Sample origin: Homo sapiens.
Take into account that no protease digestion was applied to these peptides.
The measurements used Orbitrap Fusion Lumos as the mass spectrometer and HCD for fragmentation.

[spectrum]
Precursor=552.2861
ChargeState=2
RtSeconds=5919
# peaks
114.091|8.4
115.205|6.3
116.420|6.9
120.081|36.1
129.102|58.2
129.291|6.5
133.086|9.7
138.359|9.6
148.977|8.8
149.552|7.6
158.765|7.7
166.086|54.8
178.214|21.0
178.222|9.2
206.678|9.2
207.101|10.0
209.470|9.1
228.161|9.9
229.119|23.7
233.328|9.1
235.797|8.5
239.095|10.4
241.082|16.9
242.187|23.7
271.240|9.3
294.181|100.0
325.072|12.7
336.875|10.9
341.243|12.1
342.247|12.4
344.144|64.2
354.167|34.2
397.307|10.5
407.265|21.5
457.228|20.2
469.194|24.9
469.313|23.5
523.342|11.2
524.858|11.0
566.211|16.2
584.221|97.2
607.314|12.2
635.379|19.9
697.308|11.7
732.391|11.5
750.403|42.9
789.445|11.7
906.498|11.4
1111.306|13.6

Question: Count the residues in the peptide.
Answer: Its length is 9 residues.

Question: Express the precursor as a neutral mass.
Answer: From (m/z − 1.00728) × 2 we get 1102.558 Da.

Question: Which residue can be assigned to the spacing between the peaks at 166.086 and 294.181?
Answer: The difference is 128.095, which corresponds to lysine (K), residue mass 128.095.

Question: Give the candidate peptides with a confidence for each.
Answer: (pyro)-QELDDILKF 99%

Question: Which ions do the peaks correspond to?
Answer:
- 120.081: Imm-F
- 166.086: y1
- 229.119: int LD
- 241.082: b2
- 242.187: int LK
- 294.181: y2
- 344.144: int LDD
- 354.167: b3
- 407.265: y3
- 457.228: int LDDI
- 469.194: b4
- 566.211: b5-H2O
- 584.221: b5
- 635.379: y5
- 697.308: b6
- 732.391: y6-H2O
- 750.403: y6

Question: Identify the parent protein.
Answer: Chromodomain-helicase-DNA-binding protein 5 (CHD5, Q8TDI0), residues 1187 to 1195; it is shared, with other genes numbering 2.